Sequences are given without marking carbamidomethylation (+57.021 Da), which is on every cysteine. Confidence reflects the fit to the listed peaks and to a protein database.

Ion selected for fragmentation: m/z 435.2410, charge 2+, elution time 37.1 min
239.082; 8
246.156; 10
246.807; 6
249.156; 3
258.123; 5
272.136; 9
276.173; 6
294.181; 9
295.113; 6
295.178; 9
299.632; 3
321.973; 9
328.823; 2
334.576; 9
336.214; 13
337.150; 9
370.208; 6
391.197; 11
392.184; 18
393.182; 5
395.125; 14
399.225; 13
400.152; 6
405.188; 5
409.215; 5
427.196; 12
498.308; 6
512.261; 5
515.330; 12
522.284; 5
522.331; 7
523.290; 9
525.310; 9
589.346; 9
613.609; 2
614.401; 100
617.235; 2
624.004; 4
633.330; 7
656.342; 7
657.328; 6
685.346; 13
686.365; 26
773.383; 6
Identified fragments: y2 +FK 294.18, y3 +D 409.22, y4 +I 522.28, y5 +Y 685.35, y2-H2O 276.17, y3-H2O 391.20, y3-NH3 392.18
Peptide: ALYIDFK
Match probability: 0.90
PTMs: none
Elemental formula: C43H64N8O11
Monoisotopic mass: 868.4695 Da
Bonds covered: 4 of 6
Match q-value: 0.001
Source protein: DUF1697 domain-containing protein (CCNA_02193, A0A0H3C982)
Species: Caulobacter vibrioides
Measured neutral mass: 868.467 Da
Residues whose order the peaks leave open: A1-L2, F6-K7

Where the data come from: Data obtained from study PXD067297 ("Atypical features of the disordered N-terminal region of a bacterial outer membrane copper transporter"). Species of origin: Caulobacter vibrioides NA1000. The sample: strain: NA1000; medium: PYE. Protease: trypsin. Data were collected on timsTOF Pro.